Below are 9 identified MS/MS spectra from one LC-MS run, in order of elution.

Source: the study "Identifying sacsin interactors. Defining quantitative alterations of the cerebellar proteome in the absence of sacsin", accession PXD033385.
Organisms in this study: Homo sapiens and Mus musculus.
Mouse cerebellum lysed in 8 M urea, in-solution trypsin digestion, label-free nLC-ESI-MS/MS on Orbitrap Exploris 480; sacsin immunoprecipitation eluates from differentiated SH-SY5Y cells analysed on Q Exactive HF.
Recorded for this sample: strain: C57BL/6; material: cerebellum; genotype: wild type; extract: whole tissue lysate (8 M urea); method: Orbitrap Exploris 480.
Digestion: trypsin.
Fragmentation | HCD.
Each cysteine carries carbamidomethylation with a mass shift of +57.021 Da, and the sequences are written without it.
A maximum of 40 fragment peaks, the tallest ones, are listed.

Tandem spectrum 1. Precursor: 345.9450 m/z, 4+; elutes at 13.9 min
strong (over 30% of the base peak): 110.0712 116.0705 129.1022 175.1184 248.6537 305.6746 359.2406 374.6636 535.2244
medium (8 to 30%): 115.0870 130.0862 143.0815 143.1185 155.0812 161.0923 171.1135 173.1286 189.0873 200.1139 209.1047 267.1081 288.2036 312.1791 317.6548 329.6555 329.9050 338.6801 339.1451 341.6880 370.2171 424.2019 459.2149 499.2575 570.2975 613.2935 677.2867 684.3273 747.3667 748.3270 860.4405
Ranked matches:
#1 KLAAHLEEERGK (90%)
PTMs: none; Source protein: Cortactin-binding protein 2 (Cttnbp2, B9EJA2)
Assigned peaks: {"imm H": 110.07, "y1-H2O+": 129.10, "y1-NH3+": 130.09, "parent-NH3++++": 341.69, "y8++": 499.26, "y10++": 570.30, "y6+": 747.37, "y7+": 860.44}

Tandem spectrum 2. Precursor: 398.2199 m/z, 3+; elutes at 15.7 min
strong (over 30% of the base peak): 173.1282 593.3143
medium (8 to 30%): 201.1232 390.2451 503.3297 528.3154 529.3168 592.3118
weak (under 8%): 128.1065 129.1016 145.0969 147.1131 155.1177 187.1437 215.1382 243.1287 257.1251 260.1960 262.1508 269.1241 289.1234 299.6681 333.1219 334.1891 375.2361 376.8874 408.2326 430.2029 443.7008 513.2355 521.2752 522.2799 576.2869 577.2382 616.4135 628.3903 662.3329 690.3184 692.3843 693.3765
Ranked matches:
#1 ARSDM[Oxidation]LLSRK (90%)
PTMs: oxidation on M5
Assigned peaks: {"y1-H2O+": 129.10, "y1+": 147.11, "b5++": 289.12, "parent-CH4SO+++": 376.89, "y3+": 390.25, "b4+": 430.20, "y4+": 503.33, "b5+": 577.24, "y5+": 616.41, "a6+": 662.33, "b6+": 690.32}

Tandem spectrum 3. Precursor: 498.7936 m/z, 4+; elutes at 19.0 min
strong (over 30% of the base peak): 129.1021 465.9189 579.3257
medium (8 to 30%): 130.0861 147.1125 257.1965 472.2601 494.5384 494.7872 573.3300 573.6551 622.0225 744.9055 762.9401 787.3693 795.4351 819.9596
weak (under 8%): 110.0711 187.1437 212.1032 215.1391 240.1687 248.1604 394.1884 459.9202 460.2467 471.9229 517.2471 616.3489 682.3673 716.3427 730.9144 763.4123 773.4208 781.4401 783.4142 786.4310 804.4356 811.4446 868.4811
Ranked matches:
#1 KKPNATRPVTPPRGMITK (90%)
PTMs: none
Assigned peaks: {"b2++": 129.10, "y1-NH3+": 130.09, "y1+": 147.11, "internal IT-CO": 187.14, "internal PN": 212.10, "internal IT": 215.14, "b2-NH3+": 240.17, "y2+": 248.16, "b2+": 257.20, "parent-NH3++++": 494.54, "parent-NH3++++ M+1": 494.79, "y16+++": 579.33, "y17+++": 622.02, "y14++": 762.94, "y15-NH3++": 811.44, "y15++": 819.96, "y16++": 868.48}

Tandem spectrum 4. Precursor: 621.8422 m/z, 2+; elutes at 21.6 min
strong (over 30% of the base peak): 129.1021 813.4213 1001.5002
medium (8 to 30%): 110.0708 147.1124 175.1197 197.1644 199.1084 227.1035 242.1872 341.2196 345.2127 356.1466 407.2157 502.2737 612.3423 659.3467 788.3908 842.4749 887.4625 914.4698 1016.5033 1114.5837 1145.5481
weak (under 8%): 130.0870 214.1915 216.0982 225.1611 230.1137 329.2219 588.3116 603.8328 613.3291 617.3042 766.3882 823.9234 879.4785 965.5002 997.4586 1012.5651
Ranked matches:
#1 KISTPVDVNNR (99%)
PTMs: none; Source protein: T-complex protein 1 subunit gamma (Cct3, P80318)
Assigned peaks: {"y1+": 175.12, "internal TP": 199.11, "a2+": 214.19, "b2-NH3+": 225.16, "b2+": 242.19, "b3+": 329.22, "y7++": 407.22, "y4+": 502.27, "parent-NH3++": 613.33, "y5+": 617.30, "y7+": 813.42, "y8+": 914.47, "y9+": 1001.50, "y10+": 1114.58}

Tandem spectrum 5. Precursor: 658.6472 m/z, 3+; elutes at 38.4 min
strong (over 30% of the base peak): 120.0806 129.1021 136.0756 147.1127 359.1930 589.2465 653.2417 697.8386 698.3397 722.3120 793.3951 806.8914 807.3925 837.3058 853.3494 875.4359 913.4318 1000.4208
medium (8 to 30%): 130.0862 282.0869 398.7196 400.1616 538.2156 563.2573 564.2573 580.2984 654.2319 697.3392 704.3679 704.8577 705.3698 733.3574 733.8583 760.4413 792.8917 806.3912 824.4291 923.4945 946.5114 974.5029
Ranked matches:
#1 GRVVYENGVFMCAEGTGK (90%)
PTMs: only the fixed ones
Assigned peaks: {"imm F": 120.08, "y1-H2O+": 129.10, "y1-NH3+": 130.09, "imm Y": 136.08, "y1+": 147.11, "internal VFMC": 538.22, "b6+": 704.37, "y7+": 722.31, "y8+": 853.35, "b8+": 875.44, "a9+": 946.51, "b9+": 974.50, "y9+": 1000.42}

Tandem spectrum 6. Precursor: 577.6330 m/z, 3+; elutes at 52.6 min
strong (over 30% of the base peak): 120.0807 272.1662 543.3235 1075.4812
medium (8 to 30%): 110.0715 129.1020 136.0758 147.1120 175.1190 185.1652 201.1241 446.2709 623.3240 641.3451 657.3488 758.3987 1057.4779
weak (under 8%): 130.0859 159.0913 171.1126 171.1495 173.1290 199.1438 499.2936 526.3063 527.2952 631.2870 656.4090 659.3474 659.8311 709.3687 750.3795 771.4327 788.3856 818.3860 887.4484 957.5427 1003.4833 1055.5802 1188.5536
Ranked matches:
#1 EQRLNFGDDIPSALR (99%)
PTMs: none
Assigned peaks: {"imm F": 120.08, "y1+": 175.12, "y5++": 272.17, "y4+": 446.27, "y5-NH3+": 526.31, "b4+": 527.30, "y5+": 543.32, "b5-H2O+": 623.32, "b5+": 641.35, "y6+": 656.41, "y12++": 659.35, "y7+": 771.43, "b9-H2O+": 1057.48, "b9+": 1075.48, "b10+": 1188.55}

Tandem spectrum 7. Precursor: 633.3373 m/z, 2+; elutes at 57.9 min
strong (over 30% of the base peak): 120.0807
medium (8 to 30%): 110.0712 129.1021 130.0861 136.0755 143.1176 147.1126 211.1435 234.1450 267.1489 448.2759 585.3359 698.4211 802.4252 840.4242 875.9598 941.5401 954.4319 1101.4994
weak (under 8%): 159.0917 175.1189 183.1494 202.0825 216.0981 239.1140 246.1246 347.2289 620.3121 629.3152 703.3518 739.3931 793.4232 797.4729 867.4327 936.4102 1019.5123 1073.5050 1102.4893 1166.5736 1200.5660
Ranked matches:
#1 NSELFQSLISK (90%)
PTMs: none; Source protein: BTB/POZ domain-containing protein KCTD8 (Kctd8, Q50H33)
Assigned peaks: {"imm F": 120.08, "y1-H2O+": 129.10, "y1-NH3+": 130.09, "y1+": 147.11, "b2+": 202.08, "y2+": 234.15, "y3+": 347.23}

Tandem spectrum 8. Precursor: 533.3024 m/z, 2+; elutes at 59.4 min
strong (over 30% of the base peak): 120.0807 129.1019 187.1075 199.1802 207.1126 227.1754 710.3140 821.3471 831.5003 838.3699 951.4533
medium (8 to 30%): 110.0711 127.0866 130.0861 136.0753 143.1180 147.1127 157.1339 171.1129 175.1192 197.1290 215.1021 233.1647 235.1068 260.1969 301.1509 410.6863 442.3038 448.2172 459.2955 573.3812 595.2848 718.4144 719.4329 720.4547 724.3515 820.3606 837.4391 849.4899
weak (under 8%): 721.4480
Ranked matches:
#1 SFLFEPVVK (99%)
PTMs: none
Assigned peaks: {"imm F": 120.08, "y1-H2O+": 129.10, "y1-NH3+": 130.09, "y1+": 147.11, "a2+": 207.11, "b2+": 235.11, "y4+": 442.30, "y6+": 718.41, "y7+": 831.50}

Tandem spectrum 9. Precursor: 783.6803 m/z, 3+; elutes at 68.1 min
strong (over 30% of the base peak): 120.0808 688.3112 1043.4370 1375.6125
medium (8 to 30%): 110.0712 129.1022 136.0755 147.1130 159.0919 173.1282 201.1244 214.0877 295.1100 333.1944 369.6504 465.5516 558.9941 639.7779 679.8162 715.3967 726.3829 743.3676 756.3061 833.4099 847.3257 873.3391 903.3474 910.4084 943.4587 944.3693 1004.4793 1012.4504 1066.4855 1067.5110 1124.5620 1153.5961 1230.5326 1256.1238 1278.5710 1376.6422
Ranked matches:
#1 FM[Oxidation]VQSM[Oxidation]FAPPDTSDMEAVWK (90%)
PTMs: oxidation on M2 and oxidation on M6; Source protein: Vesicle-associated membrane protein-associated protein B (Vapb, Q9QY76)
Assigned peaks: {"imm F": 120.08, "y1-H2O+": 129.10, "y1+": 147.11, "imm W": 159.09, "b2+": 295.11, "y2+": 333.19, "y11++": 639.78, "y12++": 688.31, "b6+": 756.31, "b8-CH4SO+": 910.41, "y9+": 1066.49, "y11+": 1278.57, "y12+": 1375.61}